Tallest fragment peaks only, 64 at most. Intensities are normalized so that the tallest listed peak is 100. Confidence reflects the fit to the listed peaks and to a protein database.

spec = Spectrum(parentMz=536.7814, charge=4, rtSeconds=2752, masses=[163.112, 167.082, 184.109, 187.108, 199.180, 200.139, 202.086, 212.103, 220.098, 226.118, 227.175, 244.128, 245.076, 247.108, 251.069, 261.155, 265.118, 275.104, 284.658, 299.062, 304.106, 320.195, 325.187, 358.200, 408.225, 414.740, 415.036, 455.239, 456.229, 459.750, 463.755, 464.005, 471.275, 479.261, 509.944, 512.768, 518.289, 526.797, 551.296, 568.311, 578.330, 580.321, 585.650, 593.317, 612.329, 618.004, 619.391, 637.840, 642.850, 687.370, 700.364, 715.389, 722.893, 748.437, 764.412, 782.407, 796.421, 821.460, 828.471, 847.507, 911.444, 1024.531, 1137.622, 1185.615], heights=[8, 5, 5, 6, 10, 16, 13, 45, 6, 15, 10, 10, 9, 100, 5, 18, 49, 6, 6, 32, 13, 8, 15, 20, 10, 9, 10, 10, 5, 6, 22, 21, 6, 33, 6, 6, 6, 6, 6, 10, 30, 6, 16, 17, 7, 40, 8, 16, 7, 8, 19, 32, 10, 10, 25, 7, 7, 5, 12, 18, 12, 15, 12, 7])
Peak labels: 244.128 -> y2-17, 261.155 -> y2, 265.118 -> a2, 275.104 -> b2-18, 325.187 -> internal-PNI, 358.200 -> y6(2+), 408.225 -> y3, 414.740 -> y7(2+), 455.239 -> internal-HVAF, 463.755 -> y16(4+), 464.005 -> y16(4+) M+1, 479.261 -> y4, 509.944 -> y13(3+), 526.797 -> y9-18(2+), 568.311 -> internal-PNIKD, 578.330 -> y5, 585.650 -> y15(3+), 593.317 -> y10(2+), 618.004 -> y16(3+), 642.850 -> y11(2+), 700.364 -> y12(2+), 715.389 -> y6, 764.412 -> y13(2+), 828.471 -> y7
Best hit: EYPNIKDVDELLHVAFNK, high
PTMs: none | Formula: C98H150N24O30 | Precursor error: +0.7 ppm | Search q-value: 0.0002 | Observed mass: 2143.096 Da | Stretches of unproven order: E1-Y2, N4-I5, D9-L11, N17-K18

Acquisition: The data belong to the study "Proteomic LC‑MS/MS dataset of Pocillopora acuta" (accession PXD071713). Source organism: Pocillopora acuta. Sample conditions: material: whole larvae (pool of 10); time: stage 4 settler. Enzyme used for proteolysis: trypsin. Instrument: Q Exactive HF (fragmentation by HCD).